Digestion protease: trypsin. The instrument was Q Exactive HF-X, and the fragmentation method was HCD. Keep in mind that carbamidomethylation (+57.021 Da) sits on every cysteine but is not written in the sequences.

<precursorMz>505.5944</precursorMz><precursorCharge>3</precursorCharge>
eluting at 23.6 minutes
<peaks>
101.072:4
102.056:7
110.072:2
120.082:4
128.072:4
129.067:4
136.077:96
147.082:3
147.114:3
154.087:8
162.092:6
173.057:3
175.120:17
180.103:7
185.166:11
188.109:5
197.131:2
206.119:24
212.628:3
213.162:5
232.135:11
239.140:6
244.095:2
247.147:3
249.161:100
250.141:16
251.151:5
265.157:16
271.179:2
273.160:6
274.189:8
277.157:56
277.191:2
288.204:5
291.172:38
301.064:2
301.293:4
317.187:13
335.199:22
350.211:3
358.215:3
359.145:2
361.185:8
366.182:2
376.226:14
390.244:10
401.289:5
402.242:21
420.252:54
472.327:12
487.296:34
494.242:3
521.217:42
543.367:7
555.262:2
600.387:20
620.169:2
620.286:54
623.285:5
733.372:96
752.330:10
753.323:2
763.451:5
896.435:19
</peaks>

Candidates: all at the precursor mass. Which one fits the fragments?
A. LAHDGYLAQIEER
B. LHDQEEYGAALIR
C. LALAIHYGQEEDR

Pick B, LHDQEEYGAALIR. b and y ions that find a matching peak: 2 for A, 12 for B and 1 for C.

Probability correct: 0.99
What each peak is: 101.07 -> Imm-Q; 102.06 -> Imm-E; 110.07 -> Imm-H; 136.08 -> Imm-Y; 175.12 -> y1; 251.15 -> b2; 271.18 -> y2-NH3; 288.20 -> y2; 366.18 -> b3; 401.29 -> y3; 472.33 -> y4; 494.24 -> b4; 543.37 -> y5; 600.39 -> y6; 623.29 -> b5; 752.33 -> b6; 763.45 -> y7